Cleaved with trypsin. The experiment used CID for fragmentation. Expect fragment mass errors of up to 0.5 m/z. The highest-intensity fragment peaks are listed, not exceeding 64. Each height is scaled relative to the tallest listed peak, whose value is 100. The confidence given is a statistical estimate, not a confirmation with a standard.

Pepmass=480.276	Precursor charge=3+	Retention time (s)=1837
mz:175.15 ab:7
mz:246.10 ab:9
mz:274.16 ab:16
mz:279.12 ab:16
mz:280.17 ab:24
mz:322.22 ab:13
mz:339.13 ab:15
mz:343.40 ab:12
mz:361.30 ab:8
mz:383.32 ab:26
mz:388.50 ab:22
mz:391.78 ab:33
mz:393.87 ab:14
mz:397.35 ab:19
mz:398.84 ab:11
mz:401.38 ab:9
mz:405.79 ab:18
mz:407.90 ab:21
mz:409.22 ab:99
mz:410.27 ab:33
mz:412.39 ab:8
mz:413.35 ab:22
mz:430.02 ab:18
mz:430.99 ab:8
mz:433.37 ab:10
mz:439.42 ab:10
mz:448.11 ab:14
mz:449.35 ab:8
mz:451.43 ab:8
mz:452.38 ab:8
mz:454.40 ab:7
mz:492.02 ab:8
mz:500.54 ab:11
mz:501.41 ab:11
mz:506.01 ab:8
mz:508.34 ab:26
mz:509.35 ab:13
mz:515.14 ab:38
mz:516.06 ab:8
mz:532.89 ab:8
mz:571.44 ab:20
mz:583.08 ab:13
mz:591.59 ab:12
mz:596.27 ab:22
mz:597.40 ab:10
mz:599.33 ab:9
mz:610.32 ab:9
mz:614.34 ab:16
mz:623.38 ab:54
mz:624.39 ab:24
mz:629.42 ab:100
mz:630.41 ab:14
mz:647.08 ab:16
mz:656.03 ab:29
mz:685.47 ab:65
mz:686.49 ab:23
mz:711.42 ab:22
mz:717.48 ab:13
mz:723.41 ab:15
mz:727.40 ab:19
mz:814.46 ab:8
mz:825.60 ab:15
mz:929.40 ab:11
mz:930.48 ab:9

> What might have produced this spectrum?
* KENKNPVNNLIR	99%

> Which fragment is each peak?
175.15 y1, 383.32 y3-H2O, 401.38 y3, 405.79 b7^2+, 413.35 y7^2+, 515.14 y4, 516.06 y4 13C, 591.59 y10^2+, 596.27 b5-H2O, 597.40 b5-H2O 13C, 614.34 b5, 629.42 y5, 630.41 y5 13C, 656.03 y11^2+, 711.42 b6, 825.60 y7